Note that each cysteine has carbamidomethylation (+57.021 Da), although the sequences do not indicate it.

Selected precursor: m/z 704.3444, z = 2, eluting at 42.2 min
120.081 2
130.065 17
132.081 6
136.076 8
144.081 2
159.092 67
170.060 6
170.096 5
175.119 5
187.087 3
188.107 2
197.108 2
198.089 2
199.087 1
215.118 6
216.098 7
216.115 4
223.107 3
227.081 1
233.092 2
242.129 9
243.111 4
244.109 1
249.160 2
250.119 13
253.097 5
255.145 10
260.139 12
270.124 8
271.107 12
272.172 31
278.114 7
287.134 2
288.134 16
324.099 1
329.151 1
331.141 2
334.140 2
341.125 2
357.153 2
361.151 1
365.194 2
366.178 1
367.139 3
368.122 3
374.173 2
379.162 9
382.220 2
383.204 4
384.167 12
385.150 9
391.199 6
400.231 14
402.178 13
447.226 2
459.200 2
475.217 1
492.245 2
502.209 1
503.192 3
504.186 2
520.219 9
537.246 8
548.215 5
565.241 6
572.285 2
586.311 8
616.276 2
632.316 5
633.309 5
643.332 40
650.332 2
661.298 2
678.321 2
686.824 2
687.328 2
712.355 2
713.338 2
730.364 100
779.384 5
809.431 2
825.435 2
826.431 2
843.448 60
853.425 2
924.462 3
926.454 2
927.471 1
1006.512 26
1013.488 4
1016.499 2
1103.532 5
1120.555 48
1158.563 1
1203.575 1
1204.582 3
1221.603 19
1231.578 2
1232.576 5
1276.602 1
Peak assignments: 175.119 y1+, 272.172 y2+, 400.231 y3+, 586.311 y4+, 643.332 y5+, 730.364 y6+, 843.448 y7+, 1006.512 y8+, 1120.555 y9+, 1221.603 y10+, 288.134 b2+, 402.178 b3+, 565.241 b4+, 678.321 b5+, 255.145 y2-NH3+, 382.220 y3-H2O+, 383.204 y3-NH3+, 712.355 y6-H2O+, 713.338 y6-NH3+, 825.435 y7-H2O+, 1103.532 y9-NH3+, 1204.582 y10-NH3+, 270.124 b2-H2O+, 384.167 b3-H2O+, 385.150 b3-NH3+, 548.215 b4-NH3+, 661.298 b5-NH3+, 260.139 a2+, 537.246 a4+, 650.332 a5+, 198.089 internal TN-H2O, 216.098 internal TN, 216.115 internal GW-CO, 244.109 internal GW, 250.119 internal NY-CO, 278.114 internal NY, 331.141 internal SGW, 361.151 internal TNY-H2O, 379.162 internal TNY, 391.199 internal NYL, 459.200 internal SGWQ, 492.245 internal TNYL, 136.076 Y immonium, 159.092 W immonium
Candidate: WTNYLSGWQPR
P(correct): 99%
Modifications: none
Formula: C66H90N18O17
Precursor error: +0.8 ppm
Share of listed intensity explained: 77%
Residues the ladder does not order: none

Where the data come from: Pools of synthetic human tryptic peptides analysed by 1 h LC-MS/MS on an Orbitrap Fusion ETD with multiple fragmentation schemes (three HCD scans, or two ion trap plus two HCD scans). Experimental condition: run type: standard. The experiment used HCD for fragmentation. The sample consists of synthetic peptides.